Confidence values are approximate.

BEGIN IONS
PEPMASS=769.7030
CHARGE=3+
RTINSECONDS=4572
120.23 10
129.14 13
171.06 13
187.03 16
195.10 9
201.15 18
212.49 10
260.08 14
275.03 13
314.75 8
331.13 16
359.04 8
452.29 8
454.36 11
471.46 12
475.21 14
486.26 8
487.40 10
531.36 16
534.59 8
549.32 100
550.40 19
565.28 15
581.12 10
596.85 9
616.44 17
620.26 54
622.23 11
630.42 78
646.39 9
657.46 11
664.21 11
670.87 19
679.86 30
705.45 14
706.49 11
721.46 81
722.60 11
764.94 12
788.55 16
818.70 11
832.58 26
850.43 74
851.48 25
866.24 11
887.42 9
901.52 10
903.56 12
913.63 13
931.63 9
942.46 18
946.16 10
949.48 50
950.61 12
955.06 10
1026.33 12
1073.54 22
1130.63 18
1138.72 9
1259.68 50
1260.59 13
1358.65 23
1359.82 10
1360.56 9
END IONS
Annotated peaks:
| m/z | ion |
|---|---|
| 452.29 | y4 |
| 549.32 | y5 +P |
| 620.26 | y6 +A |
| 721.46 | y7 +T |
| 850.43 | y8 +E |
| 949.48 | y9 +V |
| 260.08 | b3 +SGD |
| 359.04 | b4 +V |
| 942.46 | b9 |
| 1073.54 | b10 +M |
| 1130.63 | b11 +G |
| 1259.68 | b12 +E |
| 630.42 | b12(2+) |
| 1358.65 | b13 +V |
| 679.86 | b13(2+) |
| 129.14 | y1-H2O |
| 531.36 | y5-H2O |
| 670.87 | b13-H2O(2+) |
| 120.23 | immonium F |
| 550.40 | y5 13C |
| 722.60 | y7 13C |
| 851.48 | y8 13C |
| 950.61 | y9 13C |
| 1260.59 | b12 13C |
| 1359.82 | b13 13C |
Putative IDs:
1. SGDVLGHEFMGEVVETAPGFTK | 99%
Mods: none | Chemical formula: C102H155N25O34S | Explained intensity: 63% | Bond coverage: 12 of 21 | From protein: Glutathione-dependent formaldehyde dehydrogenase (BK022_08700, A0A1S1P1W9) | Protein positions: 54-75 | Taxon: Methylorubrum extorquens

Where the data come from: The specimen is from Methylorubrum extorquens PA1. Recorded for this sample: strain: PA1; material: bacterial cells. The peptides result from digestion with trypsin. The measurements used Orbitrap Fusion as the mass spectrometer and HCD for fragmentation. MS2 resolution: low (0.5 m/z tolerance).